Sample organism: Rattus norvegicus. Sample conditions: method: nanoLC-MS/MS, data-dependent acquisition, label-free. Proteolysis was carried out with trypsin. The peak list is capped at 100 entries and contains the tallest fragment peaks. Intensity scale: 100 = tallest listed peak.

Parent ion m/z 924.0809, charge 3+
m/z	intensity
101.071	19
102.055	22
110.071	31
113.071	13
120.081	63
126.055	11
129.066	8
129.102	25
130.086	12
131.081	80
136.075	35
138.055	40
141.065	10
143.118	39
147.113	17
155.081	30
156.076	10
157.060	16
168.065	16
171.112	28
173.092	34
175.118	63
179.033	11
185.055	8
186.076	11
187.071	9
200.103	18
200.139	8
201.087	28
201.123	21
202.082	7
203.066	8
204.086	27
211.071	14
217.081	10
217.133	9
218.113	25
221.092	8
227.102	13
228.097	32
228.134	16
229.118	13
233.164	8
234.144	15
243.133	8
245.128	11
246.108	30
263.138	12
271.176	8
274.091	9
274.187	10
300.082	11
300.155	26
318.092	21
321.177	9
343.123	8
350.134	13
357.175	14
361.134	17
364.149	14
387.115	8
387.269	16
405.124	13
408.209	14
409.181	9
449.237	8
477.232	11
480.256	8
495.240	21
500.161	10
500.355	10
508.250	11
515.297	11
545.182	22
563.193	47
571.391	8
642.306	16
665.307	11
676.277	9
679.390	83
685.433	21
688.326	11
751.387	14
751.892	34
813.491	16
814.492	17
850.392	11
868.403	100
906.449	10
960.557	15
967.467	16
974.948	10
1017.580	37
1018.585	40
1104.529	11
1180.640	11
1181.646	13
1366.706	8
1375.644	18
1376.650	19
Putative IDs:
1) [Carbamidomethyl]-TSDSDIFTDIENPSSHVPEFSSSSK	75%
Measured neutral mass: 2769.221 Da
Peak identities:
Imm-E 102.06
Imm-H 110.07
Imm-F 120.08
y1-H2O 129.10
y1-NH3 130.09
a1 131.08
y1 147.11
a2 218.11
b2-H2O 228.10
y2 234.14
b2 246.11
internal DSD-H2O 300.08
internal DSD 318.09
y3 321.18
b3-H2O 343.12
internal IEN 357.18
b3 361.13
internal FTD 364.15
internal SDSD 405.12
y4 408.21
internal PSSH 409.18
y5-H2O 477.23
y5 495.24
internal PSSHV 508.25
b5-H2O 545.18
b5 563.19
y6 642.31
b6 676.28
y13 2+ 688.33
y8-H2O 850.39
y8 868.40
y9 967.47
y10 1104.53
y13 1375.64
y13 isotope 1376.65